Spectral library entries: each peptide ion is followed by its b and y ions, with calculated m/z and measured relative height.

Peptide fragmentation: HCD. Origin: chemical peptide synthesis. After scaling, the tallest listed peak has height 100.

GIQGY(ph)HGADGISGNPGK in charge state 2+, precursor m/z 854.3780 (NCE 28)
147.113 6 y1
171.113 4 b2
204.134 6 y2
299.171 7 b3
301.187 100 y3
356.193 3 b4
415.230 8 y4
472.251 12 y5
555.270 4 y12 2+
559.283 27 y6
599.223 8 b5
672.367 1 y7
676.785 6 y13 2+
704.288 6 b14 2+
705.296 24 y14 2+
729.389 37 y8
736.281 21 b6
752.814 2 b15 2+
769.325 13 y15 2+
781.325 4 b16 2+
793.303 6 b7
825.867 3 y16 2+
844.416 9 y9
864.340 10 b8
915.453 6 y10
972.474 27 y11
979.367 42 b9
1036.388 6 b10
1109.533 28 y12
1149.472 29 b11
1236.505 8 b12
1293.526 7 b13
1352.563 3 y13
1407.569 73 b14
1409.585 13 y14
1561.643 3 b16

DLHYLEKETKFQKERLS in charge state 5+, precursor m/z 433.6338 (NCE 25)
106.050 17 y1
110.071 20 immonium H
229.118 14 b2
303.171 9 y7 3+
366.177 31 b3
375.235 17 y3
379.552 100 y9 3+
380.719 3 y6 2+
454.253 63 y7 2+
465.265 34 y11 3+
504.278 51 y4
508.279 34 y12 3+
511.596 6 b12 3+
514.756 31 b8 2+
518.301 14 y8 2+
529.241 17 b4
545.974 20 y13 3+
554.295 6 b13 3+
565.280 6 b9 2+
568.825 37 y9 2+
600.328 29 y14 3+
632.373 14 y5
633.346 40 y10 2+
642.325 9 b5
646.014 14 y15 3+
649.343 6 b15 3+
697.394 6 y11 2+
771.367 6 b6

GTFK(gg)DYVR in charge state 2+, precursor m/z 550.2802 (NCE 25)
159.076 7 b2
175.119 18 y1
274.187 9 y2
397.711 7 y5 2+
437.251 15 y3
471.246 100 y6 2+
521.769 36 y7 2+
548.283 13 b4
552.278 50 y4
663.310 6 b5
794.416 42 y5
826.373 3 b6
925.441 9 b7
941.484 25 y6